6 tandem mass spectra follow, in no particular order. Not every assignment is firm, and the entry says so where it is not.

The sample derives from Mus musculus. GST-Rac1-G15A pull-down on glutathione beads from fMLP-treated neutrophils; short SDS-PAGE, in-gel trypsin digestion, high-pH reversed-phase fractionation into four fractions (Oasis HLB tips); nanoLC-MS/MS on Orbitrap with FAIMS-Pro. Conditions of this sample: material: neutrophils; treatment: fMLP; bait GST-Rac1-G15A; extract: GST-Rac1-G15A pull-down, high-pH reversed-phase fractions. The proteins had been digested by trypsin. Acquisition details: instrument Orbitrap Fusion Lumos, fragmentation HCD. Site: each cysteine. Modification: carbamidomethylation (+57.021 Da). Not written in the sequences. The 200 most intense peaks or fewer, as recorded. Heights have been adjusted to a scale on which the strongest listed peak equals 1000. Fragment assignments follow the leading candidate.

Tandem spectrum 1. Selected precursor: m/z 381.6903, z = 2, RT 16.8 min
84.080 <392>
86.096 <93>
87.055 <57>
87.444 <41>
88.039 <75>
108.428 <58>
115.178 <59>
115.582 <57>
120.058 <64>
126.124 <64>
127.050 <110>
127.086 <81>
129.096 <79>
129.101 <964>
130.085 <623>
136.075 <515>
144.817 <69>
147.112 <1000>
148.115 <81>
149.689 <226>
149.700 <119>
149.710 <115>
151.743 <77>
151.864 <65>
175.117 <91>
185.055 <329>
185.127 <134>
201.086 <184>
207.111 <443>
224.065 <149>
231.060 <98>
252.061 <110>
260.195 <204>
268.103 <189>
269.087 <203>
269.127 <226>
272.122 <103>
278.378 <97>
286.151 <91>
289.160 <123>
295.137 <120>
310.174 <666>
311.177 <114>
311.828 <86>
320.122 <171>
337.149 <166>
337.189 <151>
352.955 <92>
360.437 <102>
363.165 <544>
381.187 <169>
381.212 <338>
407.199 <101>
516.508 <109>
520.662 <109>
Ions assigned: none
Best hit: not identified

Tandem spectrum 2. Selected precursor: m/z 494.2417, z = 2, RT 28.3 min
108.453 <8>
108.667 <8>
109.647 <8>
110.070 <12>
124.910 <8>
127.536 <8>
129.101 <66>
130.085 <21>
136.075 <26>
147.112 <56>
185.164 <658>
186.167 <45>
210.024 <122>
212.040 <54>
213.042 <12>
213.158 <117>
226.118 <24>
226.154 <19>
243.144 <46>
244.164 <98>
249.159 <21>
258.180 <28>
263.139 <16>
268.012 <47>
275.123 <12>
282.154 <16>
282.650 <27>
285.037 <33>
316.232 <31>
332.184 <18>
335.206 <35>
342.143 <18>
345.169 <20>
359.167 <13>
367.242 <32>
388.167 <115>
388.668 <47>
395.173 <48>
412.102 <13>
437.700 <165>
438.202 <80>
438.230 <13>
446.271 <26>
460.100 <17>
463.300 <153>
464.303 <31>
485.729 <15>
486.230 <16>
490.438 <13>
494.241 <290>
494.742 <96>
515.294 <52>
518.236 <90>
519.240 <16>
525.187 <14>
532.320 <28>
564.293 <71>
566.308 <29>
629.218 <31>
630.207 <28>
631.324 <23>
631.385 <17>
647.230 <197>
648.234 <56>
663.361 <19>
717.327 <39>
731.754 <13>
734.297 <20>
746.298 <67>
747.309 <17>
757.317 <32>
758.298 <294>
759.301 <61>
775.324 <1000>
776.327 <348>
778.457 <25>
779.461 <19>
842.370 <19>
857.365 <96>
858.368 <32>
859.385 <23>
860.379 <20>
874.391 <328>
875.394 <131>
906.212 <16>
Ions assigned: none
Best hit: unknown

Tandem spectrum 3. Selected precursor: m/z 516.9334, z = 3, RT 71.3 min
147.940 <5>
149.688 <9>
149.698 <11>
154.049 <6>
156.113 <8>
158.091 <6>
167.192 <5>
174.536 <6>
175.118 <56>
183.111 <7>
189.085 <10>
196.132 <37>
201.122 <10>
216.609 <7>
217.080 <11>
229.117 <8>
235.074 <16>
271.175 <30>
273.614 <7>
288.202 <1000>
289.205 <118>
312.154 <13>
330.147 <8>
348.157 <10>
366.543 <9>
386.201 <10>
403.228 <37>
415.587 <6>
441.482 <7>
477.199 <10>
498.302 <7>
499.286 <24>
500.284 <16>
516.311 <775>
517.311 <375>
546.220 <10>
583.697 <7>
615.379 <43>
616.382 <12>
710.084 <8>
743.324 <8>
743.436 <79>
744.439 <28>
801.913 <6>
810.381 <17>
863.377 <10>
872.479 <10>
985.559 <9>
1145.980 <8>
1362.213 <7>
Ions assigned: none
Best hit: no confident match

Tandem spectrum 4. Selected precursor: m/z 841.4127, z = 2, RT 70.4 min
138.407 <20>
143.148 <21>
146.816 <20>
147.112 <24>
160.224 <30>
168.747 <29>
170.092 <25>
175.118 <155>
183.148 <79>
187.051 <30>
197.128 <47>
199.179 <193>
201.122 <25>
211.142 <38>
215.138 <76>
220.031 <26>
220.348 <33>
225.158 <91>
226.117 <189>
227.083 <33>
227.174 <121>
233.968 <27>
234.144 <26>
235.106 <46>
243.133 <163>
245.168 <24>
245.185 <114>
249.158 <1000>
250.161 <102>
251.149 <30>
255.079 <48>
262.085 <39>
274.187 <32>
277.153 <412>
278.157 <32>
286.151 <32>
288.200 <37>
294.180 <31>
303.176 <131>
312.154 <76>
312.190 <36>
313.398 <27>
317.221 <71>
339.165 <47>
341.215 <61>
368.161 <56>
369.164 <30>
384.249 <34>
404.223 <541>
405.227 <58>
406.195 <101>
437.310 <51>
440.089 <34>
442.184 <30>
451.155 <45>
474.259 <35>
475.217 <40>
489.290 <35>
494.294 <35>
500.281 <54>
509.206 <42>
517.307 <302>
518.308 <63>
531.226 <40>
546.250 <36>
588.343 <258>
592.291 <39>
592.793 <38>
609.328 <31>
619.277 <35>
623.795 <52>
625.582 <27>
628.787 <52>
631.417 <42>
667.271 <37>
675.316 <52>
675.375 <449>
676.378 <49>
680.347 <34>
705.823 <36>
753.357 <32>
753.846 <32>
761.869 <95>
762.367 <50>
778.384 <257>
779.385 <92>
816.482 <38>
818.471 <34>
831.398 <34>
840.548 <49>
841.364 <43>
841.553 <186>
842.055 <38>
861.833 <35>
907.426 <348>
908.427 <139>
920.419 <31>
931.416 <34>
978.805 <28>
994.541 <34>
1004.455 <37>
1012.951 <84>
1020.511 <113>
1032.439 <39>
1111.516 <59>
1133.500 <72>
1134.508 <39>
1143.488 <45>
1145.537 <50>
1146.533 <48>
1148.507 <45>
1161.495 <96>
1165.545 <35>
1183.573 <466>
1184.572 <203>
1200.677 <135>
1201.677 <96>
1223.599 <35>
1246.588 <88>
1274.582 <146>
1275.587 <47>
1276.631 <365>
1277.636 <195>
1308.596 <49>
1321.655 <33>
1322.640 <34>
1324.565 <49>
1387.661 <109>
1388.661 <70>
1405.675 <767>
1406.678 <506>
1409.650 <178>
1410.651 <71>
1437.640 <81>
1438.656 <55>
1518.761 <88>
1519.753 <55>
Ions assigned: none
Best hit: no confident match

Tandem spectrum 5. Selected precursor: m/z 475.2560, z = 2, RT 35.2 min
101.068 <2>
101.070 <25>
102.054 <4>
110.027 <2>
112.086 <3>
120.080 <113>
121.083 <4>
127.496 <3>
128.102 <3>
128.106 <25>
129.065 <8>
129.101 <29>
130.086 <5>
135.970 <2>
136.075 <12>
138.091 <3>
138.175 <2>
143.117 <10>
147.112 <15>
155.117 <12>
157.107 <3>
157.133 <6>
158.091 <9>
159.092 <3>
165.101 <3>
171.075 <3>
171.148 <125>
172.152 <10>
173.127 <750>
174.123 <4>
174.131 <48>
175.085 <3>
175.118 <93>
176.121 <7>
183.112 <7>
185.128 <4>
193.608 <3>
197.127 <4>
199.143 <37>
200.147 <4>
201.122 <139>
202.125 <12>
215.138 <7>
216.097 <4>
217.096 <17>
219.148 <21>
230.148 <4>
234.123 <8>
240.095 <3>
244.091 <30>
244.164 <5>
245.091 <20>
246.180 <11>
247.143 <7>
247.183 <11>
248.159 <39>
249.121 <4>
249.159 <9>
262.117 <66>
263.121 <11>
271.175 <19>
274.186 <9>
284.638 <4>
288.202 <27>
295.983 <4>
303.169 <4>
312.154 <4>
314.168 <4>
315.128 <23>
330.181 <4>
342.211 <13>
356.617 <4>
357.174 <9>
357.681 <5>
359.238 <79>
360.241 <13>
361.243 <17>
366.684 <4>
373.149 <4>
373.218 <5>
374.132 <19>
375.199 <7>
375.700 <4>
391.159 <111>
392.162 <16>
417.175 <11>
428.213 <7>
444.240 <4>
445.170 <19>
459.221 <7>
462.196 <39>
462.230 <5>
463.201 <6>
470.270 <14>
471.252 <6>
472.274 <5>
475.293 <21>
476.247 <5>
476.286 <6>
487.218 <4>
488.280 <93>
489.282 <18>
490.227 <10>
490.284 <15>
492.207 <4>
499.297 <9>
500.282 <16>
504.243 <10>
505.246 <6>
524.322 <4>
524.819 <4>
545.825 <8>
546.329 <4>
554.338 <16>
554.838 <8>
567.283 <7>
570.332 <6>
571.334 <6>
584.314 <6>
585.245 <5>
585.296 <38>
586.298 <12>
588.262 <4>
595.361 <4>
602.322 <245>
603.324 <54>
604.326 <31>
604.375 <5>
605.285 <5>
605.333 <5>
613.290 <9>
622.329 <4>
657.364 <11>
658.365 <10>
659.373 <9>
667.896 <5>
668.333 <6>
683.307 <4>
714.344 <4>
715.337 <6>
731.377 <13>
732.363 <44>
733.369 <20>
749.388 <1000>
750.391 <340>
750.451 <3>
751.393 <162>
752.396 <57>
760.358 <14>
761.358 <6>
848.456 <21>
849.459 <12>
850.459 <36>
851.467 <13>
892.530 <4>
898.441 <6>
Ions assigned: 175.118 [y1] | 288.202 [y2] | 602.322 [y5] | 749.388 [y6] | 375.199 [y6++] | 848.456 [y7] | 201.122 [b2] | 157.107 [y1-H2O] | 158.091 [y1-NH3] | 271.175 [y2-NH3] | 584.314 [y5-H2O] | 585.296 [y5-NH3] | 731.377 [y6-H2O] | 732.363 [y6-NH3] | 366.684 [y6-NH3++] | 183.112 [b2-H2O] | 330.181 [b3-H2O] | 173.127 [a2] | 219.148 [VF-CO internal] | 247.143 [VF internal] | 315.128 [GQE internal] | 428.213 [GQEL internal] | 462.196 [FGQE internal] | 101.070 [Imm-Q] | 102.054 [Imm-E] | 112.086 [Imm-R-NH3] | 120.080 [Imm-F] | 121.083 [Imm-F isotope] | 174.131 [a2 isotope] | 176.121 [y1 isotope] | 202.125 [b2 isotope] | 375.700 [y6++ isotope] | 463.201 [FGQE internal isotope] | 586.298 [y5-NH3 isotope] | 603.324 [y5 isotope] | 604.326 [y5 2nd isotope] | 605.333 [y5 3rd isotope] | 733.369 [y6-NH3 isotope] | 750.391 [y6 isotope] | 751.393 [y6 2nd isotope] | 752.396 [y6 3rd isotope] | 849.459 [y7 isotope]
Best hit: TVFGQELR
Estimated probability: 85%
Order taken from the database: G4-E6

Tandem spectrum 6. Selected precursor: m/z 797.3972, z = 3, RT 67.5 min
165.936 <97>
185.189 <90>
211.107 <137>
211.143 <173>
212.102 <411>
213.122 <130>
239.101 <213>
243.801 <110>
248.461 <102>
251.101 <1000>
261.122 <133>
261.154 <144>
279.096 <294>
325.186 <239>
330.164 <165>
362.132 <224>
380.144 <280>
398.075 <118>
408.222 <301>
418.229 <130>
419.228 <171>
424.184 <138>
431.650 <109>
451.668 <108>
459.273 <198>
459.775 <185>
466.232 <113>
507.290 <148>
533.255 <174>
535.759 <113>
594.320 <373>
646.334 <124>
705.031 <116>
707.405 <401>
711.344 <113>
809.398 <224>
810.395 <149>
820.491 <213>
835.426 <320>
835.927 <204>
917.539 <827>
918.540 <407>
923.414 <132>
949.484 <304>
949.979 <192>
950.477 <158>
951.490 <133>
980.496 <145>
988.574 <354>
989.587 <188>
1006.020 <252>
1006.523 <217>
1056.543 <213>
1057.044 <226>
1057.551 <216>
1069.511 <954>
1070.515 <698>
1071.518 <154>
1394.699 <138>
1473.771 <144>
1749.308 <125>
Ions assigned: none
Best hit: unassigned